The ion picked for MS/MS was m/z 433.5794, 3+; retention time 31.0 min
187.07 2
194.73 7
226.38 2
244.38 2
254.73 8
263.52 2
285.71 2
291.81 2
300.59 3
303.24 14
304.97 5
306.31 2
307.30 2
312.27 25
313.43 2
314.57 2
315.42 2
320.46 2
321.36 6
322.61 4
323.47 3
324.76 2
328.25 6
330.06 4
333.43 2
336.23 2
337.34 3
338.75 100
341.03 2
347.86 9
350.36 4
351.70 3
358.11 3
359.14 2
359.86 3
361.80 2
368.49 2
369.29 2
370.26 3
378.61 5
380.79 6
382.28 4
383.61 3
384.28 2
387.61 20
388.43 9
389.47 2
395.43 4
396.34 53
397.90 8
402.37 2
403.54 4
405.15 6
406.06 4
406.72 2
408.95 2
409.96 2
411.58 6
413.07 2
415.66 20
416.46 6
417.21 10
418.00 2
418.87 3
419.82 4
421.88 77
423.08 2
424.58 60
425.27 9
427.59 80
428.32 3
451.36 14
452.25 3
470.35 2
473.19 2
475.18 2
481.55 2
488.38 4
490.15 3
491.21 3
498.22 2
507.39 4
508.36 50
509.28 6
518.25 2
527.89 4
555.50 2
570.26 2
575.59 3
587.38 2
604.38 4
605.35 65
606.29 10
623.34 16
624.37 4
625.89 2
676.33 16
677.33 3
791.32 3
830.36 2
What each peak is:
b3^2 or y3-H2O^2	303.24
y3^2	312.27
b4^2	338.75
y4^2	347.86
b5^2	396.34
b6-H2O^2	415.66
b6^2	424.58
precursor-H2O^3	427.59
y1	451.36
y1 M+1	452.25
b2	491.21
y2	508.36
y2 M+1	509.28
b3	605.35
b3 M+1	606.29
y3	623.34
y3 M+1	624.37
b4	676.33
b4 M+1	677.33
b5	791.32
Putative peptide: [+304.2071]-EGNADGK[+304.2071] (0.95)
Modified residues: a TMTpro tag on the N-terminus and a TMTpro tag on K7; Molecular formula: C42[13C]14H93N11[15N]4O19; Theoretical neutral mass: 1297.7123 Da; Cleavages seen: 5 of 6; Organism: Drosophila melanogaster

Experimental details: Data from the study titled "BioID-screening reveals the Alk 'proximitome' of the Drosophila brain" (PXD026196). Derived from Drosophila melanogaster. The proteins had been digested by trypsin. The fragmentation method was CID, and the measurements were made on Orbitrap Fusion Lumos. Fragment tolerance: 0.5 m/z.